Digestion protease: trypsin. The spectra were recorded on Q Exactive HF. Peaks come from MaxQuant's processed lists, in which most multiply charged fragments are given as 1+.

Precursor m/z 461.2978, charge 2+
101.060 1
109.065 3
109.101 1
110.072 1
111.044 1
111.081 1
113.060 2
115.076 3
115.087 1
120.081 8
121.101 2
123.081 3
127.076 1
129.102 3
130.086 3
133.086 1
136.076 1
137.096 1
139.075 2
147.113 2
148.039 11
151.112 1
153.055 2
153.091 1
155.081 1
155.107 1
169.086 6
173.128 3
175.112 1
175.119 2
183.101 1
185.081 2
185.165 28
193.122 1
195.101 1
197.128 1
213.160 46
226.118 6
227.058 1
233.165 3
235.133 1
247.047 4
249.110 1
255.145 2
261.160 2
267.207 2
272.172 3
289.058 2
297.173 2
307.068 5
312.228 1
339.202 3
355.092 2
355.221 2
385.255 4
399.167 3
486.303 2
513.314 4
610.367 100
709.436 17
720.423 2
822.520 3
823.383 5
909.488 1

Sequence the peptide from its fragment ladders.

The neutral mass of the precursor (m/z 461.2978, 2+) is 920.581 Da.

The y series goes from the C-terminus, and its starting value is water plus a proton (19.018):
y1 175.119: +156.101 = R
y2 272.172: +97.053 = P
y3 385.255: +113.083 = L/I
y4 513.314: +128.059 = Q
y5 610.367: +97.053 = P
y6 709.436: +99.069 = V
y7 822.520: +113.084 = L/I
From the last y ion to the whole peptide (MH+): 99.07 = V

b series, reading in from the N-terminus, initial value a proton (1.007):
b2 213.160: +212.153 = a mass that would fit L/I + V
b3 312.228: +99.068 = V

We match the spectrum to VLVPQIPR, calculated mass 920.581 Da. The ladders do not distinguish L from I.

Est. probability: 0.99
Ions assigned: 610.367 [y5+], 213.160 [b2+], 185.165 [a2+], 709.436 [y6+], 226.118 [int PQ], 513.314 [y4+], 385.255 [y3+], 822.520 [y7+], 272.172 [y2+], 339.202 [int PQI], 175.119 [y1+], 355.221 [y6++], 255.145 [y2-NH3+], 297.173 [y5-NH3++], 312.228 [b3+], 197.128 [int VP]